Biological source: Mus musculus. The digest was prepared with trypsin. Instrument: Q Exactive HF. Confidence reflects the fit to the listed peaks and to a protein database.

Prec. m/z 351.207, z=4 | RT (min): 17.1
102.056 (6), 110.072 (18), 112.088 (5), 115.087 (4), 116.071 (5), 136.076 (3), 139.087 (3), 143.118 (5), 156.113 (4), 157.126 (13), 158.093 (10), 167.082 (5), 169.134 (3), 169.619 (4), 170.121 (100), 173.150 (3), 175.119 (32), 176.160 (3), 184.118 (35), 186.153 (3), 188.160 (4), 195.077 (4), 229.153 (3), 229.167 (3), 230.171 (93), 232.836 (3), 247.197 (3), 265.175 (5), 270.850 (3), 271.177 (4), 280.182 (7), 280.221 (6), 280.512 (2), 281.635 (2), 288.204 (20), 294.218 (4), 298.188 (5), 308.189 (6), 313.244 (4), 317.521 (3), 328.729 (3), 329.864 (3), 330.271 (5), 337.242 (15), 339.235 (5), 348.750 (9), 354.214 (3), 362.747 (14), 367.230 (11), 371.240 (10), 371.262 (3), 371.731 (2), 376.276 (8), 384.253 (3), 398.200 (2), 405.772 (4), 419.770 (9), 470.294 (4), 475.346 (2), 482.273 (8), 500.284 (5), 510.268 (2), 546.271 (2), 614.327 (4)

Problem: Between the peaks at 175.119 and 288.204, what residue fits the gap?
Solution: The distance between the peaks is 113.085, which fits the residue mass of leucine or isoleucine (L/I), 113.084.

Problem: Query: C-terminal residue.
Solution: Arginine, R.

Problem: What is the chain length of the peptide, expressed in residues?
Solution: It contains 7 residues.

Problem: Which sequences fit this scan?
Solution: {"[+229.1629]-HK[+229.1629]NEM[+15.9949]LR": "98%"}

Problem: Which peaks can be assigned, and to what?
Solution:
  175.12 y1 +R
  288.20 y2 +L
  367.23 b1 +[+229.1629]-H
  184.12 b1++
  362.75 b2++ +K[+229.1629]
  419.77 b3++ +N
  280.18 b3+++
  158.09 y1-NH3
  271.18 y2-NH3
  371.24 y3-CH4SO
  500.28 y4-CH4SO
  546.27 y4-H2O
  614.33 y5-CH4SO
  339.24 a1
  102.06 immonium E
  110.07 immonium H
  112.09 immonium R-NH3
  230.17 whole tag

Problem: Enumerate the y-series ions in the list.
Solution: y1 and y2.